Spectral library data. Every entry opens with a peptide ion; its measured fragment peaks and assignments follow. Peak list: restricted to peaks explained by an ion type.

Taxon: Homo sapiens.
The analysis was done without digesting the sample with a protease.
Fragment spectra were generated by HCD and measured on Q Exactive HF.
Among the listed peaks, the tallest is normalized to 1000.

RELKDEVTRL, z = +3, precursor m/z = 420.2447
88.040;142(immonium D) 102.056;236(immonium E) 112.088;136(immonium R-NH3)
132.103;172(y_1+) 286.152;641(b_2+) 312.678;616(b_5-H2O++)
321.683;897(b_5++) 371.241;709(a_3+) 386.205;199(b_6++)
389.252;1000(y_3+) 399.237;867(b_3+) 414.241;288(parent-H2O+++)
488.321;870(y_4+) 527.332;497(b_4+) 599.353;137(y_5-H2O+)
617.364;591(y_5+) 642.362;179(b_5+) 732.392;623(y_6+)
Match confidence: very strong